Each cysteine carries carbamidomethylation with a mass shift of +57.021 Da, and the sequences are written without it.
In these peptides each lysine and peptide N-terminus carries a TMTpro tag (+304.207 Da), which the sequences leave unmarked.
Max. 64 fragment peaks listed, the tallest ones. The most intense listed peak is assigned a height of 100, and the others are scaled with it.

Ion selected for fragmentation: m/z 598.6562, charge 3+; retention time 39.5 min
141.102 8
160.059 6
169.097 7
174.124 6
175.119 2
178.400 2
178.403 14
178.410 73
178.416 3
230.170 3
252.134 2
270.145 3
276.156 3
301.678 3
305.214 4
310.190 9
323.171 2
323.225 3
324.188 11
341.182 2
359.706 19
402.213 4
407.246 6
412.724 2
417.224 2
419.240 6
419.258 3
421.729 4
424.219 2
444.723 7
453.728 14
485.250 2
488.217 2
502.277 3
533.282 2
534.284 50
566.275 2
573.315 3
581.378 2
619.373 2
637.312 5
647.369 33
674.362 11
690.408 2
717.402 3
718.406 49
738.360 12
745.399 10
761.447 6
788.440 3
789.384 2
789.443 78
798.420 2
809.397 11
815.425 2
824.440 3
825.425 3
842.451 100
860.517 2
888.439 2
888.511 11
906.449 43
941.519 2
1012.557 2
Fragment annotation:
m/z 175.119: y1 +R
m/z 419.240: y3 +PF
m/z 566.275: y4 +M(ox)
m/z 637.312: y5 +A
m/z 738.360: y6 +T
m/z 809.397: y7 +A
m/z 906.449: y8 +P
m/z 453.728: y8(2+)
m/z 419.258: b1 +N
m/z 534.284: b2 +D
m/z 647.369: b3 +I
m/z 718.406: b4 +A
m/z 789.443: b5 +A
m/z 888.511: b6 +V
m/z 402.213: y3-NH3
m/z 502.277: y4-CH4SO
m/z 573.315: y5-CH4SO
m/z 674.362: y6-CH4SO
m/z 745.399: y7-CH4SO
m/z 842.451: y8-CH4SO
m/z 888.439: y8-H2O
m/z 421.729: y8-CH4SO(2+)
m/z 444.723: y8-H2O(2+)
m/z 941.519: y9-CH4SO
m/z 1012.557: y10-CH4SO
m/z 619.373: a3
m/z 690.408: a4
m/z 761.447: a5
m/z 860.517: a6
m/z 141.102: int. PA-CO
m/z 169.097: int. PA
m/z 252.134: int. PAT-H2O
m/z 270.145: int. PAT
m/z 341.182: int. PATA
m/z 488.217: int. PATAM(ox)
m/z 305.214: whole tag
Call: NDIAAVPATAM(ox)PFR
Confidence: 99%
Also possible: none
Formula: C73[13C]7H129N19[15N]2O23S
Precursor mass error: +0.1 ppm
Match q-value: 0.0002
Source protein: Fatty acid synthase (FASN, P49327)
Location: 455-468
Protein's organism: Homo sapiens
Cleavage: one end was not made by the enzyme
Residues whose order the peaks leave open: P12-F13

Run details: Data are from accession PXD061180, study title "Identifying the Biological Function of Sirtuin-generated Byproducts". The sample comes from Homo sapiens. Conditions of this sample: strain: HCT116; material: cell lysate; extract: soluble fraction after 48-58 °C heat gradient; multiplexed treatments: water control, O-acetyl-ADP-ribose, ADP-ribose, nicotinamide, NAD, AMP (1 mM each). The peptides come from proteins digested with trypsin. Setup: Orbitrap Fusion Lumos, HCD.